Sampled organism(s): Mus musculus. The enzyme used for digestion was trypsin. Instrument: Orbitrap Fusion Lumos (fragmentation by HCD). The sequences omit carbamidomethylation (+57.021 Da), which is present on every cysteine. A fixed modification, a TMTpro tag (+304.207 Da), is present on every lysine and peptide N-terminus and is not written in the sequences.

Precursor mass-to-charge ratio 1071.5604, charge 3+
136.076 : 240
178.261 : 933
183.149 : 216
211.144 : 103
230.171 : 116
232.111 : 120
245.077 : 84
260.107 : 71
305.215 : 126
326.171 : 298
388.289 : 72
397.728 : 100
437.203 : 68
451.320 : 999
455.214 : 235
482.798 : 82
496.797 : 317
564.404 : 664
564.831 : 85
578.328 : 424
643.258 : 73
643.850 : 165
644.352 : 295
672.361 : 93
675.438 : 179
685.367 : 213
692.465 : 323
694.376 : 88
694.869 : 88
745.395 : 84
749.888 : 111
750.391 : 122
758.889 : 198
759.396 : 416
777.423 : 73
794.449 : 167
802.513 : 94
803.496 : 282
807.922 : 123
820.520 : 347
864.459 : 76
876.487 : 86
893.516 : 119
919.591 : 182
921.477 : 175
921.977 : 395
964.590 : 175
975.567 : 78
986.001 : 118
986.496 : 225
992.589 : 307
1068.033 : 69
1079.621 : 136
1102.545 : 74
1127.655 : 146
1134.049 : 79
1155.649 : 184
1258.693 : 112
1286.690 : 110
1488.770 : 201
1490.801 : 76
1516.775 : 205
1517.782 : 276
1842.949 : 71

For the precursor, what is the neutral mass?
Evaluating 3 × (m/z − 1.00728) gives 3211.659 Da.

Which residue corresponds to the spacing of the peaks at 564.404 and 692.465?
The gap comes to 128.061. The residue that fits is glutamine (Q), residue mass 128.059.

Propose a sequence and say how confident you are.
RGFEVVYMTEPIDEYCVQQLK
Match confidence: confident, 99%
Alternative assignments: nothing close

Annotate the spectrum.
- 451.320: y1+
- 564.404: y2+
- 692.465: y3+
- 820.520: y4+
- 919.591: y5+
- 1079.621: y6+
- 794.449: b4+
- 397.728: b4++
- 893.516: b5+
- 992.589: b6+
- 496.797: b6++
- 1155.649: b7+
- 578.328: b7++
- 1286.690: b8+
- 643.850: b8++
- 694.376: b9++
- 1516.775: b10+
- 758.889: b10++
- 921.477: b13++
- 986.001: b14++
- 675.438: y3-NH3+
- 802.513: y4-H2O+
- 803.496: y4-NH3+
- 777.423: b4-NH3+
- 876.487: b5-NH3+
- 975.567: b6-NH3+
- 685.367: b9-H2O++
- 749.888: b10-H2O++
- 964.590: a6+
- 1127.655: a7+
- 1258.693: a8+
- 183.149: internal PI-CO
- 211.144: internal PI
- 232.111: internal CV-CO
- 245.077: internal DE
- 260.107: internal CV
- 326.171: internal PID
- 455.214: internal EPID
- 136.076: imm. Y
- 305.215: cleaved tag
- 750.391: b10-H2O++ iso1
- 986.496: b14++ iso1
- 1517.782: b10+ iso1